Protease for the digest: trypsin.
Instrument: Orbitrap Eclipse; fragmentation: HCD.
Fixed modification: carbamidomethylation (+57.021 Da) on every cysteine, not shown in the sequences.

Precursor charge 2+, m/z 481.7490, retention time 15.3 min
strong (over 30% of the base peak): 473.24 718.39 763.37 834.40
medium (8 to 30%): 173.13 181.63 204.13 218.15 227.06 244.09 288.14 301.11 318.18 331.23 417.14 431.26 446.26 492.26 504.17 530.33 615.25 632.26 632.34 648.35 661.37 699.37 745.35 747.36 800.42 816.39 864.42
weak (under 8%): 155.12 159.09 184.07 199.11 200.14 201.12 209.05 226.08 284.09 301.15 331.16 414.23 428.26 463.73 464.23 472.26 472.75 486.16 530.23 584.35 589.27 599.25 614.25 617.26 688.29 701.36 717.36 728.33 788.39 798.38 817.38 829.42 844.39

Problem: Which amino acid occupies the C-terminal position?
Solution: K (lysine).

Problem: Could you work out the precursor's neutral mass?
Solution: Mass (neutral) 961.483 Da, computed as (m/z − 1.00728) × 2.

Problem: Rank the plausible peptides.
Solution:
- KSDWDLAK | confident, 99%

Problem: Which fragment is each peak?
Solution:
159.09 imm(W)
199.11 b2-NH3
200.14 y2-H2O
201.12 y2-NH3
218.15 y2
331.16 b3
331.23 y3
417.14 internal DWD
446.26 y4
472.75 parent-H2O²⁺
473.24 parent-NH3²⁺
504.17 internal SDWD
614.25 b5-H2O
615.25 b5-NH3
632.26 b5
632.34 y5
717.36 a6
728.33 b6-NH3
745.35 b6
747.36 y6
788.39 a7
798.38 b7-H2O
816.39 b7
834.40 y7

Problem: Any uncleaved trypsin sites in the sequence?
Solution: 1, namely after K1.

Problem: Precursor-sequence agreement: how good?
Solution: Compared with the calculated m/z (481.7507), the error amounts to -3.6 ppm.